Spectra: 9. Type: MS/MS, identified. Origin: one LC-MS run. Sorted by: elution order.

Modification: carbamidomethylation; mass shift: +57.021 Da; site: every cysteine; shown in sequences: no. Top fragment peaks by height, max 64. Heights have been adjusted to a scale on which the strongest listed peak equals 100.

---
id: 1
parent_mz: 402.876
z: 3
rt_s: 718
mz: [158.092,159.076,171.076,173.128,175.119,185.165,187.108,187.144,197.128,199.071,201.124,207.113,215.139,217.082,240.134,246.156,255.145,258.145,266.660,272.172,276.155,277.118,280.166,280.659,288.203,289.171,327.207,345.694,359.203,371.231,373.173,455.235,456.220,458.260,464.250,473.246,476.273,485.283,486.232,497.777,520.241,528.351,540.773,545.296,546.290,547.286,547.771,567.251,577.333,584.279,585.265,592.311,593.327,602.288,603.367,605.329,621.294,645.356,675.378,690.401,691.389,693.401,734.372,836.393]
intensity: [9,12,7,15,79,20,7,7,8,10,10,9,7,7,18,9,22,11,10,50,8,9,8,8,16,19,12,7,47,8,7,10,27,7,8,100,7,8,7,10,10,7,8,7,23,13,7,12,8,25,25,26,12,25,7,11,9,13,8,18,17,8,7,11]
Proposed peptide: LKESFENSPR
Confidence: near certain, 99%
Also possible: none close
Molecular formula: C52H83N15O18
Interpreted peaks: y1-NH3 at 158.092, y1 at 175.119, internal ES-H2O at 199.071, internal ES at 217.082, internal KE-H2O at 240.134, y2-NH3 at 255.145, internal KE at 258.145, y2 at 272.172, internal FE at 277.118, y3 at 359.203, b3 at 371.231, y4-H2O at 455.235, y4-NH3 at 456.220, b4 at 458.260, y4 at 473.246, a5 at 577.333, y5-H2O at 584.279, y5-NH3 at 585.265, y5 at 602.288, b5 at 605.329, b6 at 734.372, y7 at 836.393

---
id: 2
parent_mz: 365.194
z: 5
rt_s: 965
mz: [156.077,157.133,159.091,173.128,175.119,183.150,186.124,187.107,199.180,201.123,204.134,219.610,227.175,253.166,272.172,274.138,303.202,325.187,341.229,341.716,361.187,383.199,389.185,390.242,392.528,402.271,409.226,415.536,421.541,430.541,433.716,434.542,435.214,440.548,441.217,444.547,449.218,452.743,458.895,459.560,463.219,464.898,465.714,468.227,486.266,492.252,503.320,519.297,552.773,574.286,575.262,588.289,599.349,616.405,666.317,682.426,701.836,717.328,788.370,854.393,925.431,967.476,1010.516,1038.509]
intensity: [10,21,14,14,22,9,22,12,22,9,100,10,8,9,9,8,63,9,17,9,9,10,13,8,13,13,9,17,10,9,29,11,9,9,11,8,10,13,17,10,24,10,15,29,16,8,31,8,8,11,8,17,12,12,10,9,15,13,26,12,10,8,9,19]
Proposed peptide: ALRMSGGDHIHSGTVVGK
Confidence: near certain, 99%
Also possible: none close
Molecular formula: C76H128N26O24S
Interpreted peaks: a2 at 157.133, internal TV-CO at 173.128, y2-H2O at 186.124, y2-NH3 at 187.107, internal TV at 201.123, y2 at 204.134, y3 at 303.202, b3 at 341.229, b11^3 at 392.528, y4 at 402.271, b12^3 at 421.541, b13^3 at 440.548, b9^2 at 463.219, y5 at 503.320, b11^2 at 588.289, b14-H2O^2 at 701.836, b8 at 788.370, b9 at 925.431, a10 at 1010.516, b10 at 1038.509

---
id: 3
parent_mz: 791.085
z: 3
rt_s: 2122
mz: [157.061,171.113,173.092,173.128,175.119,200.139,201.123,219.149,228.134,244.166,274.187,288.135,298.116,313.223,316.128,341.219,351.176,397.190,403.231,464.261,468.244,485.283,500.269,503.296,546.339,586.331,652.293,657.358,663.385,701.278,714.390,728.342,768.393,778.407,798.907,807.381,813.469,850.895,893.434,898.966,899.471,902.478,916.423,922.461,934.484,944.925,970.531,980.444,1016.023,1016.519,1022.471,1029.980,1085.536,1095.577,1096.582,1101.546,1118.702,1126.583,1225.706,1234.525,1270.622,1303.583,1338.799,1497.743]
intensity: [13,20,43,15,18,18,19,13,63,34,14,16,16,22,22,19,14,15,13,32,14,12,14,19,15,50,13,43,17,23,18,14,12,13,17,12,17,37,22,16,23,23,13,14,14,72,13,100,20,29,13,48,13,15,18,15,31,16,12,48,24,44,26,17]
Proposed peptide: AVGIYASLVNINAYHQPGVEAGK
Confidence: near certain, 99%
Also possible: none close
Molecular formula: C107H167N29O32
Interpreted peaks: b2 at 171.113, a3 at 200.139, b3 at 228.134, a4 at 313.223, b4 at 341.219, y7 at 657.358, y8-NH3 at 768.393, y15^2 at 798.907, y17^2 at 898.966, y17^2 isotope at 899.471, y9 at 922.461, y18^2 at 934.484, b10-H2O at 970.531, y19^2 at 1016.023, y19^2 isotope at 1016.519, y10 at 1085.536, y12 at 1270.622, y14 at 1497.743

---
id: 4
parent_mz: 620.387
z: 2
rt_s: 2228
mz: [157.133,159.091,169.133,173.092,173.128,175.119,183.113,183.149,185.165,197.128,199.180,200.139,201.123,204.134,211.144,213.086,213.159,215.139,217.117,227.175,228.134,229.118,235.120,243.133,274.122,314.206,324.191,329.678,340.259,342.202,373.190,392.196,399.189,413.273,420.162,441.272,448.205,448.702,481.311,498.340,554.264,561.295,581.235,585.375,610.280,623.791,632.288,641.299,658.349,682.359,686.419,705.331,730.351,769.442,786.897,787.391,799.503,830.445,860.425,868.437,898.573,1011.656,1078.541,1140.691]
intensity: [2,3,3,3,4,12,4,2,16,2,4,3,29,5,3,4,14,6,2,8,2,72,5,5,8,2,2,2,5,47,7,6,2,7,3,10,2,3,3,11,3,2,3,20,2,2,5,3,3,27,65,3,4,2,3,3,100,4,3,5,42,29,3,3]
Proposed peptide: VELVITSPLLR
Confidence: near certain, 99%
Also possible: none close
Molecular formula: C57H102N14O16
Interpreted peaks: y1 at 175.119, internal PL-CO at 183.149, internal LV-CO at 185.165, internal IT-H2O at 197.128, internal LL-CO at 199.180, a2 at 201.123, internal PL at 211.144, internal LV at 213.159, internal IT at 215.139, internal LL at 227.175, b2 at 229.118, internal EL at 243.133, a3 at 314.206, b3-H2O at 324.191, b3 at 342.202, a4 at 413.273, b4 at 441.272, y4-NH3 at 481.311, y4 at 498.340, y5 at 585.375, y6 at 686.419, y7 at 799.503, y8 at 898.573, y9 at 1011.656, y10 at 1140.691

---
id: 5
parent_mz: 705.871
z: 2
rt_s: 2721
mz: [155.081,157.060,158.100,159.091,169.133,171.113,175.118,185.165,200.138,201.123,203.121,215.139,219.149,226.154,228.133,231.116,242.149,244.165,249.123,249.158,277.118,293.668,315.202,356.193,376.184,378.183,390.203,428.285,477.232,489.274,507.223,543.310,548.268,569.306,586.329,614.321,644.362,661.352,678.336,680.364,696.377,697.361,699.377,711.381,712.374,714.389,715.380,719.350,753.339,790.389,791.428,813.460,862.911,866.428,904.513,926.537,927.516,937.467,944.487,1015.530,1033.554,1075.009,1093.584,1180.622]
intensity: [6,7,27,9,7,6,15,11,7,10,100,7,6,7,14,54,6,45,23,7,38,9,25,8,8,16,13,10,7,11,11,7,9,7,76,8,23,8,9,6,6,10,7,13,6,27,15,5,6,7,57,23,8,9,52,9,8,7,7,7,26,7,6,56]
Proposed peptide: MVFELFTDIAPK
Confidence: near certain, 99%
Also possible: none close
Molecular formula: C67H103N13O18S
Interpreted peaks: a2 at 203.121, y2-H2O at 226.154, b2 at 231.116, y2 at 244.165, internal FT at 249.123, internal FE at 277.118, y3 at 315.202, internal VFE at 376.184, b3 at 378.183, internal FEL at 390.203, y4 at 428.285, internal LFTD at 477.232, b4 at 507.223, y5 at 543.310, y6 at 644.362, p-NH3^2 at 697.361, y7 at 791.428, y8 at 904.513, y9 at 1033.554, y10 at 1180.622

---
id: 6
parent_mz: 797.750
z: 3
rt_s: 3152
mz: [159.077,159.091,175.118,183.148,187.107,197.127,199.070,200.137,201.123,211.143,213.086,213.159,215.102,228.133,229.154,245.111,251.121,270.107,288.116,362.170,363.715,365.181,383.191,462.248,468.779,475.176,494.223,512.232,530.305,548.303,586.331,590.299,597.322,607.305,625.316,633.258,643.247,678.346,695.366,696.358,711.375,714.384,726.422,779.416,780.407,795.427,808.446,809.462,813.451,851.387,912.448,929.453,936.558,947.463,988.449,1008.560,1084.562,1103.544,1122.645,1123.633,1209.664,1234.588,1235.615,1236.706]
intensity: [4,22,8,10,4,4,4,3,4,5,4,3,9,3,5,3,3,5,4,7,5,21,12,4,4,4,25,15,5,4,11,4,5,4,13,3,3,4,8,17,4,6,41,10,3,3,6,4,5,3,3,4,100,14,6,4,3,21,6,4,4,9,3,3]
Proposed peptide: (pyro)-QLGTEIAVTGDNSWPLPVNIQR
Confidence: near certain, 99%
Also possible: none close
Molecular formula: C106H167N29O34
Interpreted peaks: internal GT at 159.077, imm. W at 159.091, y1 at 175.118, internal PL-CO at 183.148, a2 at 197.127, internal NI-CO at 200.137, internal VT at 201.123, internal PL at 211.143, internal NI at 228.133, internal GTE-H2O at 270.107, internal GTE at 288.116, y6^2 at 363.715, b4-H2O at 365.181, b4 at 383.191, y8^2 at 468.779, b5-H2O at 494.223, b5 at 512.232, y4 at 530.305, a6 at 597.322, b6-H2O at 607.305, b6 at 625.316, b7-H2O at 678.346, b7 at 696.358, y6 at 726.422, b8 at 795.427, y8 at 936.558, y9 at 1122.645, y10 at 1209.664

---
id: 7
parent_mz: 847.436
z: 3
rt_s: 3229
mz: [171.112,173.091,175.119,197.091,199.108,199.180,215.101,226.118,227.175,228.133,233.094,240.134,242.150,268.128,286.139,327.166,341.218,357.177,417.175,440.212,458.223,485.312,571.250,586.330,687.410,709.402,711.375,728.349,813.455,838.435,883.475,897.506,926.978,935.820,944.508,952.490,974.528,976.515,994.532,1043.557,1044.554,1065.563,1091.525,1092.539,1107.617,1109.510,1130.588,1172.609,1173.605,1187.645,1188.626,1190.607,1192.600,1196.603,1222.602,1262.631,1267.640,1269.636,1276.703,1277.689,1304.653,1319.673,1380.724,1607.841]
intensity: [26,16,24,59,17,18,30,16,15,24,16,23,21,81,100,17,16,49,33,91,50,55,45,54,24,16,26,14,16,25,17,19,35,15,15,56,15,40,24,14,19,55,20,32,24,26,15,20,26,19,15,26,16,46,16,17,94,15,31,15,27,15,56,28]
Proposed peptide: (ac)-ATAATMVSSAGGLLAMLNESHPQLK
Confidence: near certain, 99%
Also possible: none close
Molecular formula: C108H182N30O36S2
Interpreted peaks: internal GL at 171.112, internal TA at 173.091, b2-H2O at 197.091, internal LL-CO at 199.180, b2 at 215.101, internal PQ at 226.118, internal LL at 227.175, internal LN at 228.133, internal TM at 233.094, internal QL at 242.150, b3-H2O at 268.128, b3 at 286.139, internal GGLL at 341.218, b4 at 357.177, b5-H2O at 440.212, b5 at 458.223, y4 at 485.312, b6-H2O at 571.250, y6 at 709.402, y7 at 838.435, y17^2 at 883.475, y18^2 at 926.978, y8 at 952.490, y19^2 at 976.515, y9 at 1065.563, y10 at 1196.603, y11 at 1267.640, y12 at 1380.724, y15 at 1607.841

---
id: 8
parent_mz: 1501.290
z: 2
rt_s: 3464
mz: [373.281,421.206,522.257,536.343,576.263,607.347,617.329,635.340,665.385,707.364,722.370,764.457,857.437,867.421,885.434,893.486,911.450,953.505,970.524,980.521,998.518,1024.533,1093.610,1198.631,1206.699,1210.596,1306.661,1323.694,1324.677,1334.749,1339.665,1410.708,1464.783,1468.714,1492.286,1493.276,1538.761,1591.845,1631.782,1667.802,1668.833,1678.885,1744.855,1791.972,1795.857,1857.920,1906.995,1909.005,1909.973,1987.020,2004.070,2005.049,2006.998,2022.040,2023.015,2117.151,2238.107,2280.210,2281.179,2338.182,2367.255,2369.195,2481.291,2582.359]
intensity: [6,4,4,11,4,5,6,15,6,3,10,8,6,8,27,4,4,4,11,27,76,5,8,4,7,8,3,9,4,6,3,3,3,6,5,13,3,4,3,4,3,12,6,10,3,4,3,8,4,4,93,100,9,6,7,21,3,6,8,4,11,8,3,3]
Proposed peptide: KYETLSYLPDLSQEQLLSEVEYLLK
Confidence: near certain, 99%
Also possible: none close
Molecular formula: C138H217N29O45
Interpreted peaks: y3 at 373.281, b3 at 421.206, b4 at 522.257, y4 at 536.343, a5 at 607.347, b5-H2O at 617.329, b5 at 635.340, y5 at 665.385, b6 at 722.370, y6 at 764.457, a7 at 857.437, b7-H2O at 867.421, b7 at 885.434, y7 at 893.486, a8 at 970.524, y8 at 980.521, b8 at 998.518, y9 at 1093.610, y10 at 1206.699, b10 at 1210.596, b11-NH3 at 1306.661, b11 at 1323.694, y11 at 1334.749, b12 at 1410.708, p-H2O^2 at 1492.286, b13 at 1538.761, y13 at 1591.845, b14 at 1667.802, y14 at 1678.885, y15 at 1791.972, b15 at 1795.857, y16 at 1906.995, y17-NH3 at 1987.020, y17 at 2004.070, b17 at 2022.040, y18 at 2117.151, b19 at 2238.107, y19 at 2280.210, y20 at 2367.255

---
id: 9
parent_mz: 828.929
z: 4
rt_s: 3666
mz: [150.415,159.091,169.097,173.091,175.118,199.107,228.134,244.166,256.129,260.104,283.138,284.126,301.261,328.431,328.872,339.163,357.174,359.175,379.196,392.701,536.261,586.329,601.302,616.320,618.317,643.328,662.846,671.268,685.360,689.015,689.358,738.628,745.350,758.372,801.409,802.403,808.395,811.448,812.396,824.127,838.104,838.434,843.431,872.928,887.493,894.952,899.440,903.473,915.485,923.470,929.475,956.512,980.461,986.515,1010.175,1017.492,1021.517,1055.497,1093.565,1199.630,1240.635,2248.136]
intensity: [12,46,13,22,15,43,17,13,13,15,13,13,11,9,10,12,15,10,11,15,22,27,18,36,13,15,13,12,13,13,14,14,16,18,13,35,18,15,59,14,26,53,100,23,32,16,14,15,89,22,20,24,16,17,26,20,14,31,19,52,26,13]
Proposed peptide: RVMQTWLPASTALLEMMIFHLPSPSTAQR
Confidence: very likely, 90%
Also possible: none close
Molecular formula: C148H238N40O40S3
Interpreted peaks: imm. W at 159.091, y1 at 175.118, internal PAS at 256.129, internal PAST at 357.174, internal VMQ at 359.175, b6-H2O^2 at 392.701, b5 at 616.320, b12-H2O^2 at 662.846, b6 at 802.403, y14^2 at 808.395, y8 at 843.431, y15^2 at 872.928, a7 at 887.493, b7 at 915.485, y16^2 at 929.475, y9 at 956.512, y18^2 at 1021.517, y10 at 1093.565, y22^2 at 1199.630, y11 at 1240.635

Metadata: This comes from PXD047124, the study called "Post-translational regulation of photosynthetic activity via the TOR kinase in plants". The sample comes from Nicotiana benthamiana. Recorded for this sample: material: leaf; treatment: vehicle (DMSO). Proteins were cut into peptides with trypsin. Instrument = Q Exactive; fragmentation = HCD.